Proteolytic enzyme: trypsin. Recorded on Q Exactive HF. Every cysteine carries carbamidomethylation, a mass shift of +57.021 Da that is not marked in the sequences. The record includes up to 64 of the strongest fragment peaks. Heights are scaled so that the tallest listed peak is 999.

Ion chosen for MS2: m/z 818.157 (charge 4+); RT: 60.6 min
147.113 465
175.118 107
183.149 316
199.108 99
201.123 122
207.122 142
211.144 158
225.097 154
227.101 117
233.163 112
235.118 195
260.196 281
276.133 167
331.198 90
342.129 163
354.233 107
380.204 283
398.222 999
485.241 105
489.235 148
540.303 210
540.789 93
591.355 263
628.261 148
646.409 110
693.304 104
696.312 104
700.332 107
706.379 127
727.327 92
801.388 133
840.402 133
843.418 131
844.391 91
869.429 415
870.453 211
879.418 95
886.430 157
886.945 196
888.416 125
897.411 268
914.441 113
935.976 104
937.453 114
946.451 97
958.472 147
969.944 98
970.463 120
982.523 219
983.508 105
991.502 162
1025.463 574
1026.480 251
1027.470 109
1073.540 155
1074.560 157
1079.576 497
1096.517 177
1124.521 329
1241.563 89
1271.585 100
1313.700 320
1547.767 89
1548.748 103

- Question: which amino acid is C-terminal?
  Lysine, i.e. K.

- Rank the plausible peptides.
  LFHPEDTGQVFQVSHSFPHPLYDMSLLK - near certain, 99%

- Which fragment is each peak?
  147.11 [y1]; 183.15 [internal PL-CO]; 199.11 [internal PE-CO]; 201.12 [internal SL]; 207.12 [internal HP-CO]; 211.14 [internal PL]; 225.10 [internal SH]; 227.10 [internal PE]; 233.16 [a2]; 235.12 [internal HP]; 260.20 [y2]; 276.13 [internal FQ]; 342.13 [internal PED]; 380.20 [b3-H2O]; 398.22 [b3]; 489.24 [internal PLYD]; 540.30 [y9^2]; 591.36 [y5]; 700.33 [b12^2]; 706.38 [y6]; 840.40 [b7]; 869.43 [y7]; 886.43 [y15^2]; 897.41 [b8]; 935.98 [y16^2]; 937.45 [b24^3]; 969.94 [b17-H2O^2]; 970.46 [b17-NH3^2]; 982.52 [y8]; 991.50 [y17-NH3^2]; 1025.46 [b9]; 1073.54 [y18^2]; 1079.58 [y9]; 1124.52 [b10]; 1271.59 [b11]; 1313.70 [y11]; 1547.77 [y13]

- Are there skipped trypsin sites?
  Missed cleavages: none.

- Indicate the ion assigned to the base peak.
  m/z 398.222 is identified as b3, representing the first 3 residues (LFH), charge 1+.